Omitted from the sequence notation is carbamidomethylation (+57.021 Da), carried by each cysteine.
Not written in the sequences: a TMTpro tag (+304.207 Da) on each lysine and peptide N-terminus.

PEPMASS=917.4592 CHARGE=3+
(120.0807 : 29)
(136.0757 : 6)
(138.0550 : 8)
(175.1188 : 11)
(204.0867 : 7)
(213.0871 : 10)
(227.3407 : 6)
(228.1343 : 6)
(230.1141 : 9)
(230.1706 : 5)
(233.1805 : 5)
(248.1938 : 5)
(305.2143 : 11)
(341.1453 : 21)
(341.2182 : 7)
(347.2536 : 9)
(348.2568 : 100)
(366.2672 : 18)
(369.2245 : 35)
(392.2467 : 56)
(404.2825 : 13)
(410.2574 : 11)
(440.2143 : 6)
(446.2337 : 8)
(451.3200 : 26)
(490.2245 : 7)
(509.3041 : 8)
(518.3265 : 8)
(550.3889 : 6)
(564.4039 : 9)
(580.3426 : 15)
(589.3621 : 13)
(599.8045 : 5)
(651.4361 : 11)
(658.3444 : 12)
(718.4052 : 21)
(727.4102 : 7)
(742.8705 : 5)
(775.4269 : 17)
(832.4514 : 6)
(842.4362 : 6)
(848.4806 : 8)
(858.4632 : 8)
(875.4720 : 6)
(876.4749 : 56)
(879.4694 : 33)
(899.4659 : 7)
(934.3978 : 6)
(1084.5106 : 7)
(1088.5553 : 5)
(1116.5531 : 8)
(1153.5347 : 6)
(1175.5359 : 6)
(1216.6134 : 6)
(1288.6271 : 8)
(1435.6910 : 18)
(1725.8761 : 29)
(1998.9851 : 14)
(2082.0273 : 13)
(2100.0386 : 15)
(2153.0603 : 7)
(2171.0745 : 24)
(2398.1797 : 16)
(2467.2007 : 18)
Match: unidentified
Neutral mass: 2749.356 Da

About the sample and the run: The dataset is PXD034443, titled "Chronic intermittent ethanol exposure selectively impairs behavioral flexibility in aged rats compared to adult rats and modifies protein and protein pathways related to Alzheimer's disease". Species: Rattus norvegicus. The sample: material: hippocampus; time: aged (70 weeks old at start); tmt mix: ethanol gavage and water gavage rats; fraction: 4. Enzyme: trypsin. The instrument was Q Exactive HF.